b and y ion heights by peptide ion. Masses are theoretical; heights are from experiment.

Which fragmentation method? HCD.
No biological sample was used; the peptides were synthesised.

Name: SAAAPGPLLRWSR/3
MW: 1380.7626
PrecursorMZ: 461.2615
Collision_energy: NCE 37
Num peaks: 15
159.0764 46 b2+
175.1190 24 y1+
230.1135 33 b3+
262.1510 3 y2+
301.1506 2 b4+
448.2303 5 y3+
464.2798 11 y7++
492.7905 25 y8++
541.3169 100 y9++
576.8354 22 y10++
612.3540 31 y11++
647.8726 2 y12++
927.5523 1 y7+
984.5737 2 y8+
1081.6265 1 y9+

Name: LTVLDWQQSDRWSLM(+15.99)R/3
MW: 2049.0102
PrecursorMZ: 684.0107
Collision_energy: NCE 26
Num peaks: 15
175.1190 3 y1+
215.1390 24 b2+
314.2074 5 b3+
427.2915 1 b4+
490.2426 1 y7++
533.7585 3 y8++
542.3184 2 b5+
597.7878 4 y9++
661.8171 9 y10++
754.8568 30 y11++
812.3702 80 y12++
864.4509 1 y6+
868.9123 100 y13++
918.4465 90 y14++
968.9703 32 y15++

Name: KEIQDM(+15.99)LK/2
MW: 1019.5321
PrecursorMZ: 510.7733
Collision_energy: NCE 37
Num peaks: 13
147.1128 100 y1+
258.1448 29 b2+
260.1969 38 y2+
371.2289 25 b3+
407.2323 54 y3+
499.2875 4 b4+
522.2592 54 y4+
614.3144 46 b5+
650.3178 63 y5+
761.3498 8 b6+
763.4019 92 y6+
874.4339 21 b7+
892.4445 63 y7+

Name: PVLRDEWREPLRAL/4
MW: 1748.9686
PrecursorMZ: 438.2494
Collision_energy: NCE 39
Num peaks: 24
132.1019 26 y1+
197.1284 15 b2+
203.1390 13 y2+
233.6604 1 b4++
285.1921 7 y5++
291.1739 1 b5++
310.2125 2 b3+
359.2401 17 y3+
394.5403 3 b9+++
427.7640 6 y7++
448.7349 2 b7++
472.3242 19 y4+
480.9284 41 y11+++
518.6231 54 y12+++
520.8036 82 y8++
551.6459 64 y13+++
569.3770 100 y5+
585.3250 61 y9++
591.3067 11 b9++
639.8331 2 b10++
642.8384 24 y10++
696.3751 2 b11++
698.4196 27 y6+
710.3832 5 b6+

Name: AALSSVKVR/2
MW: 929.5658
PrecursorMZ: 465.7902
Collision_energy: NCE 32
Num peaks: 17
143.0815 20 b2+
175.1190 10 y1+
256.1656 8 b3+
274.1874 4 y2+
294.6950 7 y5++
329.2001 3 b7++
338.2110 27 y6++
343.1976 4 b4+
394.7531 31 y7++
402.2823 12 y3+
430.2716 17 y8++
501.3507 13 y4+
588.3828 38 y5+
657.3930 5 b7+
675.4148 100 y6+
788.4988 36 y7+
859.5359 4 y8+

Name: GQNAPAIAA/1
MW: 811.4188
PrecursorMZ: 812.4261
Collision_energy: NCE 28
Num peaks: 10
186.0873 2 b2+
300.1302 7 b3+
371.1674 23 b4+
442.2660 100 y5+
468.2201 3 b5+
513.3031 10 y6+
539.2573 13 b6+
627.3461 6 y7+
652.3413 92 b7+
723.3784 47 b8+

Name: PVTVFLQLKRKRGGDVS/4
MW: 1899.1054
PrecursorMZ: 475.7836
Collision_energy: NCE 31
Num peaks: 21
106.0499 100 y1+
197.1284 52 b2+
205.1183 5 y2+
298.1761 23 b3+
397.2445 29 b4+
452.9405 2 y12+++
489.6488 2 b12+++
501.7938 10 y9++
501.9633 9 y13+++
534.9861 10 y14+++
544.3130 24 b5+
558.3358 38 y10++
566.0054 68 b15+++
568.6687 26 y15+++
599.0282 22 b16+++
601.6915 22 y16+++
622.3651 74 y11++
678.9072 40 y12++
752.4413 100 y13++
801.9756 25 y14++
852.4994 9 y15++

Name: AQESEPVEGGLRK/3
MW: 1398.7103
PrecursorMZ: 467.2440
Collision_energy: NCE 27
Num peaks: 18
147.1128 2 y1+
200.1030 38 b2+
265.6741 4 y5++
329.1456 4 b3+
330.1954 4 y6++
428.2560 66 y8++
473.3195 3 y4+
492.7773 7 y9++
530.3409 29 y5+
536.2933 35 y10++
545.2202 7 b5+
600.8146 100 y11++
642.2729 3 b6+
659.3835 37 y6+
664.8439 4 y12++
741.3414 1 b7+
758.4519 6 y7+
855.5047 33 y8+

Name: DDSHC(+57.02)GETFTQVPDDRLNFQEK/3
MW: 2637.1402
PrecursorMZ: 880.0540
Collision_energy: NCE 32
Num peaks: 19
147.1128 21 y1+
276.1554 11 y2+
455.1521 19 b4+
525.2723 14 y8++
575.7089 7 b10++
615.1827 14 b5+
631.3122 27 y10++
672.2042 7 b6+
801.2468 24 b7+
902.2945 17 b8+
919.4576 6 y15++
1012.4896 7 y17++
1049.5375 19 y8+
1092.5049 10 y18++
1150.4105 9 b10+
1261.6172 100 y10+
1278.4691 13 b11+
1360.6855 16 y11+
1488.7441 9 y12+

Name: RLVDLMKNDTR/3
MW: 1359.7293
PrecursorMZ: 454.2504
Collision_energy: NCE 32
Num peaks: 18
175.1190 29 y1+
270.1924 3 b2+
276.1666 100 y2+
317.1694 11 y5++
369.2609 4 b3+
382.6896 7 y6++
391.1936 11 y3+
439.2317 6 y7++
484.2878 98 b4+
485.7787 4 b8++
505.2365 44 y4+
543.2922 15 b9++
597.3719 48 b5+
602.8214 1 y10++
633.3315 40 y5+
728.4124 26 b6+
764.3719 9 y6+
856.5073 2 b7+